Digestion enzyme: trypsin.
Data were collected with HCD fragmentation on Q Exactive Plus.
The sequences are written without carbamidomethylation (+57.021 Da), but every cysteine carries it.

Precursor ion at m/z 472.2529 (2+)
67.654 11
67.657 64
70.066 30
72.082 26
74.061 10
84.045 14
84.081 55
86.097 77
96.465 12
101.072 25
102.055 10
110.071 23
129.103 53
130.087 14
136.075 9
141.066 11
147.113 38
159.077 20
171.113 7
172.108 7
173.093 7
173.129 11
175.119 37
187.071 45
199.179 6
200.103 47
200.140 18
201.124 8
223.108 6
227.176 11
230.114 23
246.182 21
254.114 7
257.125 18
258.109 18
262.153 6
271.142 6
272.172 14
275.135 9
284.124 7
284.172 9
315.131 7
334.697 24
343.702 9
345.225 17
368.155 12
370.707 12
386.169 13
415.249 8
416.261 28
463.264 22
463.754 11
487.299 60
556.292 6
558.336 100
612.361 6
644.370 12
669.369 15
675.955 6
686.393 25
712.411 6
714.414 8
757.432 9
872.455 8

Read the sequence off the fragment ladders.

Precursor (2+) at m/z 472.2529: neutral mass 942.491 Da.

y ladder (C-terminus first), start = water + proton (19.018):
y1 175.119: +156.101 = R
y3 345.225: +170.106 = perhaps A + V, or G + L/I (order unknown)
y4 416.261: +71.036 = A
y5 487.299: +71.038 = A
y6 558.336: +71.037 = A
y7 686.393: +128.057 = Q
y8 757.432: +71.039 = A
y9 872.455: +115.023 = D
What is left from the last y ion to MH+: 71.04 = A

For the b series, read from the N-terminus and start from a proton (1.007):
b(n) 187.071: +186.064 = perhaps W, or A + D, or E + G (order unknown)
b(n) 258.109: +71.038 = A
b(n) 386.169: +128.060 = Q

Putting the steps together: ADAQAAA<170.106>R. This is not a full sequence.

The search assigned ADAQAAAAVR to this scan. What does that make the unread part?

170.106 Da is AV, whose residues add up to 170.106.
Total: 942.488 Da calculated, 942.491 Da from the precursor.

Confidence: almost certain, 99%
Peak identities: imm. V 72.082, imm. Q-NH3 84.045, imm. Q 101.072, a2 159.077, y1 175.119, b2 187.071, a3 230.114, b3 258.109, int AQA 271.142, int DAQ 315.131, y7++ 343.702, y3 345.225, b4-H2O 368.155, y8-NH3++ 370.707, b4 386.169, y4 416.261, y5 487.299, y6 558.336, y7-NH3 669.369, y7 686.393, y8 757.432, y9 872.455